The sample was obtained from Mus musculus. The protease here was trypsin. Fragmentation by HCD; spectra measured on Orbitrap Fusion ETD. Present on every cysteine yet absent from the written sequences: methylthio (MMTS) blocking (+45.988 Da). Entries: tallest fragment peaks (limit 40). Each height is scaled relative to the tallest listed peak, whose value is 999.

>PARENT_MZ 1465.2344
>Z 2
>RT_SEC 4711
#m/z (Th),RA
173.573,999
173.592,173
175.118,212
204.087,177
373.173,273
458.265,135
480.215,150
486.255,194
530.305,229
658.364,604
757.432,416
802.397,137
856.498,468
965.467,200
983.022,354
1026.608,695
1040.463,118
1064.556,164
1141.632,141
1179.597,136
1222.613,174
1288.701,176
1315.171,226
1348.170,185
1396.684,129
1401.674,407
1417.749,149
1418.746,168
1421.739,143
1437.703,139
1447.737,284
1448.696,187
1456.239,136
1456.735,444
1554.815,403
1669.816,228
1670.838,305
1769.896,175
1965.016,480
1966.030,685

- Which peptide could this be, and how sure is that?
  VSDAISTQYPVVDHEFDAVVVGAGGAGLR
Assignment confidence: 99%
Other contenders: -

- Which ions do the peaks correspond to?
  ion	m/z
y1	175.118
b4	373.173
a5	458.265
b5	486.255
y6	530.305
y8	658.364
y9	757.432
b8	802.397
y10	856.498
b9	965.467
y20²⁺	983.022
y12	1026.608
y21²⁺	1064.556
y13	1141.632
y24²⁺	1222.613
y14	1288.701
y15	1417.749
y15+i	1418.746
p-H2O²⁺	1456.239
p-NH3²⁺	1456.735
y16	1554.815
y17	1669.816
y20	1965.016
y20+i	1966.030